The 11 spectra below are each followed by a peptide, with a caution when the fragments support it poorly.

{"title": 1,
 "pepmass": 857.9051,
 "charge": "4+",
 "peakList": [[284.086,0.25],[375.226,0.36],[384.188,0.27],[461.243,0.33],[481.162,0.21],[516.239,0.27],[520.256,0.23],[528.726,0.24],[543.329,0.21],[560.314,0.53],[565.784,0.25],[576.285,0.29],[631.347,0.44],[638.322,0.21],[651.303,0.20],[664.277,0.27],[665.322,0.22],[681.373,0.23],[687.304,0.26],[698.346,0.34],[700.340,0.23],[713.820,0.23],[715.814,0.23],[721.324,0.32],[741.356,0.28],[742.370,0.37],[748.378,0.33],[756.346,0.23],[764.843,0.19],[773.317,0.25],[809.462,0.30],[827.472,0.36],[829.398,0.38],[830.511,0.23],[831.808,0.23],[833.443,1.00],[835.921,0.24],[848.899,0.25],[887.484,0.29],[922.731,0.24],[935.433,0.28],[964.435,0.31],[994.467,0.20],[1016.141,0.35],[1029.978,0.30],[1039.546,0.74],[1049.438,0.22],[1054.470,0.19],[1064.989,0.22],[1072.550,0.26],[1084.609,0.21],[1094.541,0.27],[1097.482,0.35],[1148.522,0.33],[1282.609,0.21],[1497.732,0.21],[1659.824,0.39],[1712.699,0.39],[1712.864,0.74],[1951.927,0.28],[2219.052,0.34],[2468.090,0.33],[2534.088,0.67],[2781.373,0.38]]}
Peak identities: 461.24 is y5, 560.31 is y6, 631.35 is y7, 833.44 is y9, 2219.05 is y21, 741.36 is b7, 687.30 is b13(2+), 1497.73 is y15-NH3, 1951.93 is y19-NH3
Top candidate: TPWAAVN(deam)HSSASYSNWPGHLDSQTTTAVGSAAR
Match probability: 45%

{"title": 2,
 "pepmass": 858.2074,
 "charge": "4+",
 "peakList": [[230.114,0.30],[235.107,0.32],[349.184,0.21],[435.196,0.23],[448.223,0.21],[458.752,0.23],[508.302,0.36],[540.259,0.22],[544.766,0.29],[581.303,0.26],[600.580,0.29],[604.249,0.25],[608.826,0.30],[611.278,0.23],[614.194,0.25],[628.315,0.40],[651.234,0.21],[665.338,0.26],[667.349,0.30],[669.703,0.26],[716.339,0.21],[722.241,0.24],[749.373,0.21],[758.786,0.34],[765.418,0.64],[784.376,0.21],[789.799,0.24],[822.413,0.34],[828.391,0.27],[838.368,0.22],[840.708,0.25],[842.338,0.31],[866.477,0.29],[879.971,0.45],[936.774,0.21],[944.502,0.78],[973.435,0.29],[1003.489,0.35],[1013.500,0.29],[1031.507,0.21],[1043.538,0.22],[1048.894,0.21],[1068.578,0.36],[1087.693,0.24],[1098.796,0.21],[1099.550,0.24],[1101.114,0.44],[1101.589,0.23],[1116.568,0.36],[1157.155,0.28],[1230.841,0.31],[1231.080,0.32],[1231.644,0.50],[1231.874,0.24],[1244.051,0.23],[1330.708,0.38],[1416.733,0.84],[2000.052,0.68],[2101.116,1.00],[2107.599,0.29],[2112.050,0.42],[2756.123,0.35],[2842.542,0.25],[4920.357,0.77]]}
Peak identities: 508.30 is y4, 1416.73 is y13, 765.42 is y14(2+), 879.97 is y16(2+), 2000.05 is y18, 667.35 is y18(3+), 2101.12 is y19, 1157.16 is y21(2+), 1003.49 is b11, 1116.57 is b12, 828.39 is b9-NH3, 1099.55 is b12-NH3
Top candidate: VVSGSGTQEASILVTIQQTLSPSHSQSVVHPVR at M+1
Match probability: 50%
Other candidates: VVSGSGTQEASILVTIQ(deam)QTLSPSHSQSVVHPVR (prob. 30%); VVSGSGTQ(deam)EASILVTIQQTLSPSHSQSVVHPVR (prob. 5%)
Organism: Mus musculus

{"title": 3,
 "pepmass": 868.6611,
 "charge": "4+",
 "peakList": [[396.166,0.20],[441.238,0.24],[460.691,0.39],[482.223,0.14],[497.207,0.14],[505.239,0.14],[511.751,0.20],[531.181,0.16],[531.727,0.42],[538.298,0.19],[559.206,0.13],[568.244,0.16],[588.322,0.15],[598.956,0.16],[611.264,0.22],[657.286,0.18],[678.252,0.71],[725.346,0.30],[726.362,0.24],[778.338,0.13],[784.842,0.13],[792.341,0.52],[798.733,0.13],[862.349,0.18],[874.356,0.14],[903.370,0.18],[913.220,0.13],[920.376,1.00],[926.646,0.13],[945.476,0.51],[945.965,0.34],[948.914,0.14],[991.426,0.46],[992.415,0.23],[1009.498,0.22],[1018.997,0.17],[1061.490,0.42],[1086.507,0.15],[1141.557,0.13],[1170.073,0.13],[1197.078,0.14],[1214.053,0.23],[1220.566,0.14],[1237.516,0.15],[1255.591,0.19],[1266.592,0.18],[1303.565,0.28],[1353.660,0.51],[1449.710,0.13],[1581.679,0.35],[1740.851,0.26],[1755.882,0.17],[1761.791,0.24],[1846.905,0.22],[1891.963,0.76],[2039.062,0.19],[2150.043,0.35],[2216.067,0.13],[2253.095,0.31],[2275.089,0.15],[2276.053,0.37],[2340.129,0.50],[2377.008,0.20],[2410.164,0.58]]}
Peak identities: 778.34 is y6, 1061.49 is y9, 1255.59 is y11, 1449.71 is y13, 725.35 is y13(2+), 945.48 is y17(2+), 1019.00 is y18(2+), 1170.07 is y21(2+), 2410.16 is y22, 531.18 is b5, 678.25 is b6, 920.38 is b8, 991.43 is b9, 903.37 is b8-NH3, 1303.57 is b13-H2O, 1197.08 is b23-H2O(2+), 538.30 is int(PTNKP)
Top candidate: M(ox)D(-h2o)AQSFLEAAASTNFPTNKPPPPSPVVQDEC(cam)K
Match probability: 20%
Other candidates: M(ox)DAQS(-h2o)FLEAAASTNFPTNKPPPPSPVVQDEC(cam)K (prob. 10%); M(ox)DAQSFLE(-h2o)AAASTNFPTNKPPPPSPVVQDEC(cam)K (prob. 10%)

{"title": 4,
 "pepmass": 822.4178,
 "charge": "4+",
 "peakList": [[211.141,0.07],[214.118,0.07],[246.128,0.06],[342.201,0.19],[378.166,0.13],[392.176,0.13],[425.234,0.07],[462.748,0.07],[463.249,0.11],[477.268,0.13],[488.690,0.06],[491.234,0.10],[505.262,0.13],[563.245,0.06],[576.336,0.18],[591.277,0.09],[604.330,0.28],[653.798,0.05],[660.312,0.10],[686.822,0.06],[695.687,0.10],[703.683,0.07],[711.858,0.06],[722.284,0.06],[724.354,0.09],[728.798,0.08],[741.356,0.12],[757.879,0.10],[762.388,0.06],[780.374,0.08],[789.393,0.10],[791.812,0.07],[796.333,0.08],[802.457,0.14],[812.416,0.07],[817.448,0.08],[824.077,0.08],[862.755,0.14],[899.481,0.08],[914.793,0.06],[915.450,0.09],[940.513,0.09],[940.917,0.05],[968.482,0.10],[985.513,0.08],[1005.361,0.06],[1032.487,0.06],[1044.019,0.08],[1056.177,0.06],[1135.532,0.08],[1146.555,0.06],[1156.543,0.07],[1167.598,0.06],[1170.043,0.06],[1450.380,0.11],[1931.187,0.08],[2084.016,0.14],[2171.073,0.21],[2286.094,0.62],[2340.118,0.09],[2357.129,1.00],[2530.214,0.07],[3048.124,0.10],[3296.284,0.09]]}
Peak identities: 802.46 is y7, 899.48 is y16(2+), 2084.02 is y19, 2171.07 is y20, 724.35 is y20(3+), 2286.09 is y21, 2357.13 is y22, 824.08 is y23(3+), 342.20 is b3, 505.26 is b4, 604.33 is b5, 817.45 is b7, 2340.12 is y22-NH3, 1170.04 is y22-H2O(2+), 477.27 is a4, 576.34 is a5, 214.12 is int(VN), 378.17 is int(DYV)
Top candidate: LLDYVVNIADSN(deam)GNTALHYSVSHANFPVVR
Match probability: 45%
Other candidates: LLDYVVNIADSNGN(deam)TALHYSVSHANFPVVR (prob. 40%)
Organism: Mus musculus

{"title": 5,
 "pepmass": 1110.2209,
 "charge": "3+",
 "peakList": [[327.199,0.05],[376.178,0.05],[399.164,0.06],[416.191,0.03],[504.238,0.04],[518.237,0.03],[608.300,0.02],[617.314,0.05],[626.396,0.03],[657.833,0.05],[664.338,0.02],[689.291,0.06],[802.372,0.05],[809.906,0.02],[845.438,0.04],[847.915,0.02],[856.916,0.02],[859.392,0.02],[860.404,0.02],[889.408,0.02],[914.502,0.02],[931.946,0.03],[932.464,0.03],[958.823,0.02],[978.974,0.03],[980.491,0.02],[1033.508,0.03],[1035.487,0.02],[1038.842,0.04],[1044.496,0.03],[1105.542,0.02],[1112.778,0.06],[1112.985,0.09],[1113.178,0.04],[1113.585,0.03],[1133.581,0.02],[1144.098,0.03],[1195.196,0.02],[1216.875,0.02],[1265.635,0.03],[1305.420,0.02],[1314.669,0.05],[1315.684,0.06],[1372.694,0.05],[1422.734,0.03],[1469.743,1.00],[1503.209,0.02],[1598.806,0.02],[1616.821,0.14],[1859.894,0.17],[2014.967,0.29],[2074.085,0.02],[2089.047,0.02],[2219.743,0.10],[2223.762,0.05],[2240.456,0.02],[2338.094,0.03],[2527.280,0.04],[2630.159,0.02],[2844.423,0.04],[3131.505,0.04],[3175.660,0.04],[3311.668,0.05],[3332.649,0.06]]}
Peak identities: 376.18 is y3, 504.24 is y4, 617.31 is y5, 845.44 is y7, 1372.69 is y12, 1469.74 is y13, 1616.82 is y14, 2014.97 is y17, 2527.28 is y22, 327.20 is b3, 689.29 is b6, 802.37 is b7, 859.39 is b8, 608.30 is b11(2+), 1314.67 is b12, 657.83 is b12(2+), 856.92 is b15(2+), 1859.89 is b16, 978.97 is b17(2+), 1598.81 is y14-H2O, 847.92 is b15-H2O(2+), 399.16 is int(PWD), 1315.68 is b12 iso1
Top candidate: VVQC(cam)SDLGLDKVPWDFPPDTTLLDLQNN(deam)K
Match probability: 50%
Other candidates: VVQC(cam)SDLGLDKVPWDFPPDTTLLDLQN(deam)NK (prob. 40%)
Organism: Mus musculus

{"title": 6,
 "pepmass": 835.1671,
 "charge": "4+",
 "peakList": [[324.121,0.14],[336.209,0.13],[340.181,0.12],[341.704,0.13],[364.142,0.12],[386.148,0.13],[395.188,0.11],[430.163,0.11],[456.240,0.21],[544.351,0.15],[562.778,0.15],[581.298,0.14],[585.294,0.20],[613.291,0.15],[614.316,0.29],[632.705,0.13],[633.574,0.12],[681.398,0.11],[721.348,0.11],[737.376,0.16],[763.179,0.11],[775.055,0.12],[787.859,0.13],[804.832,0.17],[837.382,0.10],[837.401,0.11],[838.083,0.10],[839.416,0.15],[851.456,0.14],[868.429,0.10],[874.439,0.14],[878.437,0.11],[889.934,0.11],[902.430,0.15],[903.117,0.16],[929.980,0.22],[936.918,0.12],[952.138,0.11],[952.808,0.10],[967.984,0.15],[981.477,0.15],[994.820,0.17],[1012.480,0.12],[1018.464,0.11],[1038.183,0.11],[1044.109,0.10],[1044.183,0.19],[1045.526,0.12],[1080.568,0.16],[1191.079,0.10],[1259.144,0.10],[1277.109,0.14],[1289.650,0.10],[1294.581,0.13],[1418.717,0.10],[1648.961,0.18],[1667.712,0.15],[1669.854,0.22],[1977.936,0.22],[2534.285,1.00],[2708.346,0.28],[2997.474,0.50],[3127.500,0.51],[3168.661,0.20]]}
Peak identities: 544.35 is y5, 681.40 is y6, 1289.65 is y10, 737.38 is y12(2+), 903.12 is y23(3+), 952.14 is y24(3+), 3127.50 is y27, 340.18 is b3, 902.43 is b9, 868.43 is b16(2+), 1977.94 is b18, 1012.48 is b26(3+), 1045.53 is b27(3+), 1418.72 is y24-H2O(2+), 613.29 is b6-H2O
Top candidate: (+26)-ALEGSFSSPNYPKPHPELAYC(cam)VWHIQVGK
Match probability: 35%

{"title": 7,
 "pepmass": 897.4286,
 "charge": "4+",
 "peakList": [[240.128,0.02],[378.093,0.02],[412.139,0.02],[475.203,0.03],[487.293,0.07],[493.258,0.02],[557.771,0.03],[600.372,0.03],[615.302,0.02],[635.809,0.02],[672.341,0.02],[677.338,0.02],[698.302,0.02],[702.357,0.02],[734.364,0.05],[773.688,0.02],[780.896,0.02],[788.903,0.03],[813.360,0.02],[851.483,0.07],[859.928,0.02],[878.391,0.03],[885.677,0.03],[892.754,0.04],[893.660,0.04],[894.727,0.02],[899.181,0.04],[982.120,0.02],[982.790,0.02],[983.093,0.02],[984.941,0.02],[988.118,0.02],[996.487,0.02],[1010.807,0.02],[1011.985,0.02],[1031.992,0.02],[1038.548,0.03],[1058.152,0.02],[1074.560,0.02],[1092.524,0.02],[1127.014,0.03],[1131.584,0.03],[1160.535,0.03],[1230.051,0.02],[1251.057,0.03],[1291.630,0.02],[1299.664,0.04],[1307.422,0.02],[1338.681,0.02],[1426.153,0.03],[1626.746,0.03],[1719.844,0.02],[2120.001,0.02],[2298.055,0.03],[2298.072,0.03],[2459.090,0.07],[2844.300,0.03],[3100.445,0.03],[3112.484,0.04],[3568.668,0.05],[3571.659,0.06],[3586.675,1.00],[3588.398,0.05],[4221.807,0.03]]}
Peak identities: 487.29 is y5, 600.37 is y6, 851.48 is y8, 878.39 is y15(2+), 2120.00 is y18, 773.69 is y20(3+), 2844.30 is y25, 1131.58 is b11, 734.36 is b14(2+), 859.93 is b16(2+), 2298.07 is b21, 3100.45 is b27, 557.77 is b11-NH3(2+), 1626.75 is b29-H2O(2+), 3586.68 is precursor
Top candidate: N(deam)GMAVIRPPGHHAQHNLMDGYC(cam)MFNHLAVAAR
Match probability: 70%
Other candidates: NGMAVIRPPGHHAQ(deam)HNLMDGYC(cam)MFNHLAVAAR (prob. 5%)

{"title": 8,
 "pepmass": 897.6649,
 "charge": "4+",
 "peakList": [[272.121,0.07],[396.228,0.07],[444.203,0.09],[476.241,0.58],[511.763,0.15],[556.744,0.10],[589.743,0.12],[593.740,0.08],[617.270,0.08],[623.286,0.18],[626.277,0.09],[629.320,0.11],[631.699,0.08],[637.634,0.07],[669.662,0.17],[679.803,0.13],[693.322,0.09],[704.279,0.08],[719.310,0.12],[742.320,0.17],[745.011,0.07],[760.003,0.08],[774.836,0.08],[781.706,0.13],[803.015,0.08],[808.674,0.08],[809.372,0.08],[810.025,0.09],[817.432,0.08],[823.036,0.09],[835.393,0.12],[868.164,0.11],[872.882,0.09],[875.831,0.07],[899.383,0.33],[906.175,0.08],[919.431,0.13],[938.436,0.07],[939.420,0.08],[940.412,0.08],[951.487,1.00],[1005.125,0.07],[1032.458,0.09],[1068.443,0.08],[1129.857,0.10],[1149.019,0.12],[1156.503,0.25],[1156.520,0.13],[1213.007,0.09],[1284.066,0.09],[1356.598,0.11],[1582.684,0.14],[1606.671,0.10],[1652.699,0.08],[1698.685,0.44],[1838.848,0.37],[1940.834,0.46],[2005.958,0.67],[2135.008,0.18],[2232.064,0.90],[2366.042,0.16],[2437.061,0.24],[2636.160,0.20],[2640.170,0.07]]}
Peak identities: 629.32 is y7, 951.49 is y11, 476.24 is y11(2+), 511.76 is y12(2+), 835.39 is y18(2+), 919.43 is y20(2+), 2005.96 is y22, 2135.01 is y23, 2232.06 is y24, 1129.86 is y35(3+), 1356.60 is b13, 1582.68 is b15
Top candidate: AEPEKSEGAAEEQPEPAPAPEQEAAAPGPAAGGEAPK, carrying a sodium ion in place of a proton (+21.982 Da) at an undetermined site
Match probability: 40%

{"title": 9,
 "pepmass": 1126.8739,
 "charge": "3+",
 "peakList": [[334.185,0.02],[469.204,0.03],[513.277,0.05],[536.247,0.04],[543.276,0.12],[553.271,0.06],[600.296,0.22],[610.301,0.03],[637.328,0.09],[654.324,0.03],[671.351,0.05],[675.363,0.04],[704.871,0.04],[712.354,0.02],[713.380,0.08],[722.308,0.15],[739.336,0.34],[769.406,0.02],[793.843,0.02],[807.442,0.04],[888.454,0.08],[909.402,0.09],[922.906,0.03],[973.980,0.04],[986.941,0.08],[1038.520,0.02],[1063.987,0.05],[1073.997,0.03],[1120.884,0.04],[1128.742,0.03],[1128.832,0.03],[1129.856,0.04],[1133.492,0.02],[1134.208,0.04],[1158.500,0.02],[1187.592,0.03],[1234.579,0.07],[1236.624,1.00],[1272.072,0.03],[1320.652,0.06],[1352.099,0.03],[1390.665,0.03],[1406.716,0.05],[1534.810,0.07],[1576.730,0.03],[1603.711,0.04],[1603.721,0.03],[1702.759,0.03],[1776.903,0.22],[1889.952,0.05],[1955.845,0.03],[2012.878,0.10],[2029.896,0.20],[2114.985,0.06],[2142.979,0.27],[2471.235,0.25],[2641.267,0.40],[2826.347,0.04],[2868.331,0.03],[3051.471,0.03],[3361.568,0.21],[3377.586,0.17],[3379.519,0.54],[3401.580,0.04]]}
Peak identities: 543.28 is y5, 600.30 is y6, 713.38 is y7, 1236.62 is y13, 675.36 is y14(2+), 1406.72 is y15, 1534.81 is y16, 888.45 is y19(2+), 1889.95 is y20, 973.98 is y21(2+), 1320.65 is y28(2+), 2826.35 is y30, 3051.47 is y32, 553.27 is b6, 610.30 is b7, 739.34 is b8, 909.40 is b10, 1603.71 is b17, 2029.90 is b22, 2142.98 is b23, 536.25 is b6-NH3, 722.31 is b8-NH3, 1158.50 is b13-H2O, 1955.85 is b21-NH3, 2012.88 is b22-NH3, 2114.99 is a23, 1120.88 is precursor-H2O(3+)
Top candidate: GNVGPQGEP(ox)GPP(ox)GQQGNP(ox)GAQGLP(ox)GPQGAIGPP(ox)GEK
Match probability: 30%

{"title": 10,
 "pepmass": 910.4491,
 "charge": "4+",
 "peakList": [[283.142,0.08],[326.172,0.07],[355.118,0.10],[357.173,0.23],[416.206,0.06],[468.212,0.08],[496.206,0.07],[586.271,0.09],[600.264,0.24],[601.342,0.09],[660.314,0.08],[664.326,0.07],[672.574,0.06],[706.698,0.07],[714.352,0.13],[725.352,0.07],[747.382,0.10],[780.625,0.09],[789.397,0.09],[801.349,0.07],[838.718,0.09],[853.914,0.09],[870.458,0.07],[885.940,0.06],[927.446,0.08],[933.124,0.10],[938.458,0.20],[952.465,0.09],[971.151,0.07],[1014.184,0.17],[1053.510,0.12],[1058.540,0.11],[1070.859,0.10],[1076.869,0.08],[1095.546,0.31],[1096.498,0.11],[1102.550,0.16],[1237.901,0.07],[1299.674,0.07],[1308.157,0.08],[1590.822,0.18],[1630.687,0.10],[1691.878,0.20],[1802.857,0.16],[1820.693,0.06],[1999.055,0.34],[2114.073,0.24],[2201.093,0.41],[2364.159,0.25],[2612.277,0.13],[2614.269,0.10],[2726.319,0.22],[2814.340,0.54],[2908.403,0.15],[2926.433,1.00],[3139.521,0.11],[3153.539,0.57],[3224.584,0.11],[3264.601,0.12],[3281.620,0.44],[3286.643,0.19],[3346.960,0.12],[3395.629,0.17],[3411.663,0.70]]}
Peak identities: 601.34 is y11(2+), 747.38 is y13(2+), 1590.82 is y14, 1691.88 is y15, 1999.06 is y18, 2114.07 is y19, 2201.09 is y20, 2364.16 is y21, 2612.28 is y23, 2726.32 is y24, 938.46 is y25(3+), 2926.43 is y26, 3411.66 is y31, 357.17 is b3, 600.26 is b6, 2908.40 is y26-H2O, 3264.60 is y30-H2O, 468.21 is b5-NH3
Top candidate: NLEGADILSNTFYSN(deam)GLHTPYETTIRPTASQAR
Match probability: 80%

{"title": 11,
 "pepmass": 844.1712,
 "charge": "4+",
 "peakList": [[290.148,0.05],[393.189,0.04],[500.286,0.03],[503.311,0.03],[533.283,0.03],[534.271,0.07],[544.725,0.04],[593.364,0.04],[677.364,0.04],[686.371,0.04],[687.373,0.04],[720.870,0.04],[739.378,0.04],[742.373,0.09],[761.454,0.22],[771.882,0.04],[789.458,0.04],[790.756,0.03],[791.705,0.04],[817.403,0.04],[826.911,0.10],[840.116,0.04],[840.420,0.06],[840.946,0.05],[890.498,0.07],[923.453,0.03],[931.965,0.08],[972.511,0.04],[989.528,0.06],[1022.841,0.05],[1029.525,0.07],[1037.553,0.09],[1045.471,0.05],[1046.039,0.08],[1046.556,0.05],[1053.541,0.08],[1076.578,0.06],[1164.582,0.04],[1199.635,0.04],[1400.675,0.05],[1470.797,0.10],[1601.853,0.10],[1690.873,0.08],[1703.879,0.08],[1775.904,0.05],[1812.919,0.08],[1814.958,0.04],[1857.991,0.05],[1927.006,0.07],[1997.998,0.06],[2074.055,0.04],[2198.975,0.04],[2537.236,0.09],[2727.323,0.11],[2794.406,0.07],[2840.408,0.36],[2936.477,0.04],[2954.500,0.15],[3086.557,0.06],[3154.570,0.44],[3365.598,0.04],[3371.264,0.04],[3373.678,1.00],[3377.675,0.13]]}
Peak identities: 1470.80 is y14, 1601.85 is y15, 1775.90 is y17, 931.97 is y18(2+), 1046.04 is y20(2+), 2727.32 is y25, 2840.41 is y26, 771.88 is y28(4+), 290.15 is b3, 534.27 is b5, 923.45 is y18-NH3(2+), 2074.06 is y20-NH3, 2936.48 is y27-NH3, 3373.68 is precursor
Top candidate: AFAMIIDKLEEDISSSMTNSTAASRPPVTLR with a sodium ion in place of a proton (+21.982 Da) (unlocalised)
Match probability: 40%

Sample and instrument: The sample material stems from Mus musculus. The peptides come from proteins digested with trypsin. The measurements were made on timsTOF Pro. These are deconvoluted peaks, so an ion of higher charge, the precursor included, can appear at its 1+ m/z.